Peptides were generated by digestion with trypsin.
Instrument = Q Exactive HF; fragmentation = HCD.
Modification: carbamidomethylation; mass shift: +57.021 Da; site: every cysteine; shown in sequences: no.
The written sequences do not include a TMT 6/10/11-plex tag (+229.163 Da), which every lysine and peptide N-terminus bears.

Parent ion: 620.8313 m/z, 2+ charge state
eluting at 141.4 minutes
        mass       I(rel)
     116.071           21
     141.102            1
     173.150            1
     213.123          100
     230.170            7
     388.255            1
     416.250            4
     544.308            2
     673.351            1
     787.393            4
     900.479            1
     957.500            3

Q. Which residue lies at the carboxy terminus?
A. The residue is proline (P).

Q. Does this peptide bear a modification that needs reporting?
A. The answer is no.

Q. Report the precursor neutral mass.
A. The neutral mass is 1239.648 Da, from (m/z − 1.00728) × 2.

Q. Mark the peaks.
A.
| m/z | ion |
|---|---|
| 213.123 | y2 |
| 116.071 | y1 |
| 230.170 | tag ion |
| 416.250 | b1 |
| 787.393 | b4 |
| 957.500 | b6 |
| 544.308 | b2 |
| 388.255 | a1 |
| 673.351 | b3 |
| 900.479 | b5 |

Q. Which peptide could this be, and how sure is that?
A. WQENLGAPP
Est. probability: 0.99

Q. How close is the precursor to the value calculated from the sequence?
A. Theoretical m/z 620.8298; mass error +2.4 ppm.

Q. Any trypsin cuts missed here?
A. No.

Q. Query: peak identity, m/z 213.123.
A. m/z 213.123, ion y2, the last 2 residues (PP), charge 1+.

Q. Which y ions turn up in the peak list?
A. y1 and y2.